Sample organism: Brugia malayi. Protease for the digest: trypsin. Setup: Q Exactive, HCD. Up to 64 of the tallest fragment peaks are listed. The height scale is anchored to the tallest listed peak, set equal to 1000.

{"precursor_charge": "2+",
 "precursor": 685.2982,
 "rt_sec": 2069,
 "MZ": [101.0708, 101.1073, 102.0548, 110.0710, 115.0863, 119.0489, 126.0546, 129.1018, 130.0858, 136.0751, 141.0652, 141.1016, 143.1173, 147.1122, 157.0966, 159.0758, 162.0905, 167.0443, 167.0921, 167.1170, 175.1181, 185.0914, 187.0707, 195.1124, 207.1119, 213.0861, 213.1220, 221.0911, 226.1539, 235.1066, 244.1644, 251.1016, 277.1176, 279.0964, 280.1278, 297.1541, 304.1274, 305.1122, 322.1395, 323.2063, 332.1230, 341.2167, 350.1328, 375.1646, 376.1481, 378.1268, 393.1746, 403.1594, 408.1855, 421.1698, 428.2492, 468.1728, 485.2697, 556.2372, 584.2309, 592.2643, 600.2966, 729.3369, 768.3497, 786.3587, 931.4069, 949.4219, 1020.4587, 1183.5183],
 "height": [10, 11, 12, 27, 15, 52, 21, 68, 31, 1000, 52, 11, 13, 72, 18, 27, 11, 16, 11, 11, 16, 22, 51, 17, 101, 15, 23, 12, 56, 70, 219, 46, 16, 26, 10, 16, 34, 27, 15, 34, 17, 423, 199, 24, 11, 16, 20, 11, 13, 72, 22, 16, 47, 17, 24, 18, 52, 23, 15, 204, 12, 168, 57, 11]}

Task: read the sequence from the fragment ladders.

The neutral mass calculated from the precursor m/z 685.2982 and charge 2+ is 1368.582 Da.

For the y series, read from the C-terminus and start from water plus a proton (19.018):
y1 147.1122: +128.0944 = K
y2 244.1644: +97.0522 = P
y3 341.2167: +97.0523 = P
y4 428.2492: +87.0325 = S
y5 485.2697: +57.0205 = G
y6 600.2966: +115.0269 = possibly D
y7 729.3369: +129.0403 = E
y8 786.3587: +57.0218 = G
y9 949.4219: +163.0632 = Y
y10 1020.4587: +71.0368 = A
y11 1183.5183: +163.0596 = Y
Last y ion to MH+: 186.07 = maybe W, or A + D, or E + G; order not shown

b ladder, read from the N-terminal end, beginning with a proton (1.007):
b? 187.0707: +186.0634 = maybe W, or A + D, or E + G; order not shown
b? 350.1328: +163.0621 = Y
b? 421.1698: +71.0370 = A
b? 584.2309: +163.0611 = Y

The steps fix {186.0634}YAYGE{115.0269}GSPPK, where a mass stands for residues that they leave open.

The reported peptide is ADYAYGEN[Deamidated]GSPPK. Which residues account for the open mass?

The gap of 186.0634 is AD, calculated 186.064.
The gap of 115.0269 is N[Deamidated], calculated 115.027.
Total: 1368.583 Da calculated, 1368.582 Da from the precursor.

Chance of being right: 99%
Annotated peaks: [(136.0751, "immonium Y"), (341.2167, "y3"), (244.1644, "y2"), (786.3587, "y8"), (350.1328, "b3"), (949.4219, "y9"), (207.1119, "int YA-CO"), (147.1122, "y1"), (421.1698, "b4"), (235.1066, "int YA"), (129.1018, "y1-H2O"), (1020.4587, "y10"), (226.1539, "y2-H2O"), (600.2966, "y6"), (187.0707, "b2"), (485.2697, "y5"), (251.1016, "int DY-CO"), (323.2063, "y3-H2O"), (130.0858, "y1-NH3"), (159.0758, "a2"), (279.0964, "int DY"), (584.2309, "b5"), (729.3369, "y7"), (428.2492, "y4"), (185.0914, "int SP"), (393.1746, "a4"), (592.2643, "y11++"), (157.0966, "int SP-CO"), (556.2372, "a5"), (332.1230, "b3-H2O"), (195.1124, "int PP"), (322.1395, "a3"), (768.3497, "y8-H2O"), (221.0911, "int YG"), (931.4069, "y9-H2O"), (102.0548, "immonium E"), (403.1594, "b4-H2O"), (1183.5183, "y11"), (101.1073, "immonium K"), (167.1170, "int PP-CO")]